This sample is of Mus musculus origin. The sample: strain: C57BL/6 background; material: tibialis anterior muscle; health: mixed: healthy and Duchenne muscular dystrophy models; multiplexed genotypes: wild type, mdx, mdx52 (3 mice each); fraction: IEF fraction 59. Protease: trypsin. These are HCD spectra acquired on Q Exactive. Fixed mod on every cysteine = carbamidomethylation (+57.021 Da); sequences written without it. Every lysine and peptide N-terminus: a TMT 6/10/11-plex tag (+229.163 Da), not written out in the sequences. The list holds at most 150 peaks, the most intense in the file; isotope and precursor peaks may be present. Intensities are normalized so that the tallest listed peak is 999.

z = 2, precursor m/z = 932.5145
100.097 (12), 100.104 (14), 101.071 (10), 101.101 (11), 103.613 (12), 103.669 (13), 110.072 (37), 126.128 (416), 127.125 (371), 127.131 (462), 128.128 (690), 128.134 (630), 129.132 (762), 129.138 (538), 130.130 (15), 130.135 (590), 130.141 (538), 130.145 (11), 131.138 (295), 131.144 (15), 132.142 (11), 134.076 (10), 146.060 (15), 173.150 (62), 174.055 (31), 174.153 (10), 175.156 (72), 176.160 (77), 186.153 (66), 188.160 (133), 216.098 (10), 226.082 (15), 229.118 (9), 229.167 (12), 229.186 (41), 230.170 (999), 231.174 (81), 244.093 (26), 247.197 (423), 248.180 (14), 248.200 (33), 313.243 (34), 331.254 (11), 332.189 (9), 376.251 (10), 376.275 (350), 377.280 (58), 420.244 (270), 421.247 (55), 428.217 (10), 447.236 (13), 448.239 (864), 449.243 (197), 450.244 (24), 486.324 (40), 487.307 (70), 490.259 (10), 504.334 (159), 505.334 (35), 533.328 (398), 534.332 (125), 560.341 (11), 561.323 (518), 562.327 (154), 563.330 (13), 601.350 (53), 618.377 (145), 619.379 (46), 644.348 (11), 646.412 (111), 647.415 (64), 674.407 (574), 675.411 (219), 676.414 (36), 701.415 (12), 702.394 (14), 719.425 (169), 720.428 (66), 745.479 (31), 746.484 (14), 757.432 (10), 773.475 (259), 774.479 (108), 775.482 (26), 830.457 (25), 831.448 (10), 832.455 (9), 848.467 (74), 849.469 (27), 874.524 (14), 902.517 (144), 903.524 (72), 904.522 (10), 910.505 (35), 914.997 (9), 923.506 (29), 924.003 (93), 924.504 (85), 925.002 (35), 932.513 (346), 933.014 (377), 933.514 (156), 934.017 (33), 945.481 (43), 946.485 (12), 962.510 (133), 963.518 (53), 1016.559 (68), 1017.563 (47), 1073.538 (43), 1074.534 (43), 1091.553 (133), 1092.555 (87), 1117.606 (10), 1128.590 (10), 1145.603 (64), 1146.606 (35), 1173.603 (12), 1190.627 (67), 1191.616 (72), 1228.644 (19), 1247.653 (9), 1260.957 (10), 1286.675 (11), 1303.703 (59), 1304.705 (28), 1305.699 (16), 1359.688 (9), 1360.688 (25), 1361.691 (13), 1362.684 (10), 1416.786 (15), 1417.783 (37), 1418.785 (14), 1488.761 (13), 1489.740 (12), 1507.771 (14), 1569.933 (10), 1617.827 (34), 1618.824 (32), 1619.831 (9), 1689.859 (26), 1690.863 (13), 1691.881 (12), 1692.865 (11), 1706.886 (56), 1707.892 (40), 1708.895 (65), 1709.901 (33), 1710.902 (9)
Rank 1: W[Dioxidation]LLVENETNQK
Assignment confidence: 0.90
Calculated mass: 1863.0144 Da
Precursor mass error: +0.0 ppm
Explained intensity: 89%
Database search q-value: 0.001
From protein: von Willebrand factor A domain-containing protein 8 (Vwa8, Q8CC88)
Residues: 1279-1289
Observed mass: 1863.014 Da
Order not fixed by the main ion series: none
What each peak is:
376.28,y(1)
504.33,y(2)
618.38,y(3)
719.43,y(4)
848.47,y(5)
962.51,y(6)
1091.55,y(7)
1190.63,y(8)
1303.70,y(9)
1416.79,y(10)
448.24,b(1)
561.32,b(2)
674.41,b(3)
773.48,b(4)
902.52,b(5)
1016.56,b(6)
1145.60,b(7)
1360.69,b(9)
1488.76,b(10)
486.32,y(2)-H2O
487.31,y(2)-NH3
601.35,y(3)-NH3
701.42,y(4)-H2O
702.39,y(4)-NH3
830.46,y(5)-H2O
945.48,y(6)-NH3
1073.54,y(7)-H2O
1173.60,y(8)-NH3
1286.68,y(9)-NH3
1228.64,b(8)-H2O
420.24,a(1)
533.33,a(2)
646.41,a(3)
745.48,a(4)
874.52,a(5)
1117.61,a(7)
923.51,precursor-H2O++
924.00,precursor-NH3++
932.51,precursor++
216.10,int TN
226.08,int EN-H2O
229.12,int VE
244.09,int EN
101.07,imm Q
230.17,whole tag
126.13,reporter ion
127.13,reporter ion
127.13,reporter ion
128.13,reporter ion
128.13,reporter ion
129.13,reporter ion
129.14,reporter ion
130.13,reporter ion
130.14,reporter ion
130.14,reporter ion
130.15,reporter ion
131.14,reporter ion
131.14,reporter ion
132.14,reporter ion isotope
231.17,whole tag isotope
377.28,y(1) isotope
421.25,a(1) isotope
449.24,b(1) isotope
450.24,b(1) 2nd isotope
505.33,y(2) isotope
534.33,a(2) isotope
562.33,b(2) isotope
563.33,b(2) 2nd isotope
619.38,y(3) isotope
647.42,a(3) isotope
675.41,b(3) isotope
676.41,b(3) 2nd isotope
720.43,y(4) isotope
746.48,a(4) isotope
774.48,b(4) isotope
775.48,b(4) 2nd isotope
849.47,y(5) isotope
903.52,b(5) isotope
904.52,b(5) 2nd isotope
924.50,precursor-NH3++ isotope
925.00,precursor-NH3++ 2nd isotope
933.01,precursor++ isotope
933.51,precursor++ 2nd isotope
934.02,precursor++ 3rd isotope
946.49,y(6)-NH3 isotope
963.52,y(6) isotope
1017.56,b(6) isotope
1074.53,y(7)-H2O isotope
1092.56,y(7) isotope
1146.61,b(7) isotope
1304.71,y(9) isotope
1305.70,y(9) 2nd isotope
1361.69,b(9) isotope
1362.68,b(9) 2nd isotope